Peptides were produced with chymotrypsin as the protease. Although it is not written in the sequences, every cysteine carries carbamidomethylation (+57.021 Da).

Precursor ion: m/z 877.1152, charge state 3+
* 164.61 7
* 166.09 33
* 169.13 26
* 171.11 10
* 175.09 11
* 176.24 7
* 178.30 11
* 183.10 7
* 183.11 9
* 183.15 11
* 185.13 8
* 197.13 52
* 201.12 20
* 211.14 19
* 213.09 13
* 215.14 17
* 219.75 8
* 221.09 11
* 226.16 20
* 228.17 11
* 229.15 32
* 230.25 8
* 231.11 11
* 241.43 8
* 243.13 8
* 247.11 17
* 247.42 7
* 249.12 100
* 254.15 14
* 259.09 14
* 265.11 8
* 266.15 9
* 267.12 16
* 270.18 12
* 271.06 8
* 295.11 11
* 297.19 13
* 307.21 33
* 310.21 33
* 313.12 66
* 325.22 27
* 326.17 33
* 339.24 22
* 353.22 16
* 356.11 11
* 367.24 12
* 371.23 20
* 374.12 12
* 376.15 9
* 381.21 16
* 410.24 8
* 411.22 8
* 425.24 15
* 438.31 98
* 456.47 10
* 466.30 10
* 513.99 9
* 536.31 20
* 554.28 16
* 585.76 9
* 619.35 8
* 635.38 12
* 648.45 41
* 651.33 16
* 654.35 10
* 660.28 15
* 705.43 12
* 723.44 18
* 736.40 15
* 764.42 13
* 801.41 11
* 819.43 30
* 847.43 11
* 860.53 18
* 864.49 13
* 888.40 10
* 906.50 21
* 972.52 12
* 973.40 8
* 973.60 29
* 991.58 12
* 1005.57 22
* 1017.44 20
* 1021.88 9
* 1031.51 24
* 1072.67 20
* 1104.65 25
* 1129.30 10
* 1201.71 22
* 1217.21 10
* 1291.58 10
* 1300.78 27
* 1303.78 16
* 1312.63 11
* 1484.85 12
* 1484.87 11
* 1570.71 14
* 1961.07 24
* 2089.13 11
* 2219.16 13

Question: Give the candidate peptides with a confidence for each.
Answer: KPVIPLPDLVEVKTGEEDEEVM[Oxidation]F
ID confidence: 0.99

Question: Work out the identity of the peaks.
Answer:
ion	m/z
y2-CH4SO	249.12
b4	438.31
y2	313.12
b6	648.45
b3-H2O	307.21
y1	166.09
int LPD	326.17
int PVI	310.21
b9	973.60
b3	325.22
b12	1300.78
b11	1201.71
b2	226.16
int PLPDL	536.31
b10	1072.67
b4-NH3(2+)	211.14
b8	860.53
int PDLVE	554.28
int PDLV	425.24
int EED	374.12
int PLPDLV	635.38
int EED-H2O	356.11
y2-H2O	295.11
b19	2089.13
int EVM[Oxidation]	376.15